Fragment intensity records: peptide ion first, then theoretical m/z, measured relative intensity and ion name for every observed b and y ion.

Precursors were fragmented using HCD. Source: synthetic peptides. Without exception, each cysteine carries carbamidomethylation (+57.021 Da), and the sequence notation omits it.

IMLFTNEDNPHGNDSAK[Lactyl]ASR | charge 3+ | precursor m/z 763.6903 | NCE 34
245.13 999 = b2; 977.46 861 = y9; 1211.58 838 = y11; 892.89 507 = y16^2+; 966.43 406 = y17^2+; 606.29 325 = y11^2+; 557.77 287 = y10^2+; 1114.52 275 = y10;
842.37 265 = y15^2+; 1022.97 248 = y18^2+; 920.44 173 = y8; 358.22 171 = b3; 1014.46 168 = b18^2+; 333.19 152 = y3; 1325.62 143 = y12; 720.83 142 = y13^2+;
785.35 120 = y14^2+; 175.12 113 = y1; 843.36 89 = b15^2+; 533.30 89 = y4; 806.40 84 = y7; 262.15 81 = y2; 1440.65 80 = y13; 604.34 56 = y5;
663.31 50 = y12^2+; 1088.49 46 = y19^2+; 1683.73 27 = y15; 1569.69 26 = y14; 1784.78 13 = y16

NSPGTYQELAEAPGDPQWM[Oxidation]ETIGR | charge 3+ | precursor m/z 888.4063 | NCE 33
1133.54 999 = y9; 701.82 790 = y12^2+; 567.27 720 = y9^2+; 908.43 671 = y7; 232.14 539 = y2; 1402.64 488 = y12; 175.12 417 = y1; 722.35 360 = y6;
575.31 345 = y5; 446.27 275 = y4; 1061.49 259 = b10; 990.45 246 = b9; 877.37 191 = b8; 737.34 188 = y13^2+; 345.22 175 = y3; 202.08 165 = b2;
1036.49 124 = y8; 1305.59 121 = y11; 1248.57 101 = y10; 1473.68 99 = y13; 1190.53 83 = b11; 620.27 77 = b6; 1261.57 74 = b12

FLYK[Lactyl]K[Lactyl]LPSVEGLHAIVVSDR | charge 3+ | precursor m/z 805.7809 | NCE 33
739.90 999 = y14^2+; 1478.80 478 = y14; 796.44 339 = y15^2+; 896.49 334 = y8; 896.50 334 = y16^2+; 261.16 275 = b2; 175.12 236 = y1; 759.44 207 = y7;
1195.64 192 = y11; 1066.60 165 = y10; 691.38 131 = y13^2+; 575.31 120 = y5; 688.40 104 = y6; 647.86 81 = y12^2+; 533.80 72 = y10^2+; 476.25 72 = y4;
448.75 71 = y8^2+; 377.18 70 = y3; 624.34 70 = b4; 424.22 62 = b3; 1591.88 57 = y15; 1009.58 53 = y9; 1294.71 48 = y12; 1381.74 47 = y13;
996.56 41 = y17^2+

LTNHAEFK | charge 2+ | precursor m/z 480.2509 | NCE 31
423.71 999 = y7^2+; 147.11 352 = y1; 294.18 260 = y2; 846.41 177 = y7; 745.36 142 = y6; 666.32 137 = b6; 494.26 118 = y4; 215.14 116 = b2;
316.16 75 = y5^2+; 373.19 63 = y6^2+; 537.28 50 = b5; 466.24 39 = b4; 423.22 34 = y3; 813.39 31 = b7; 631.32 20 = y5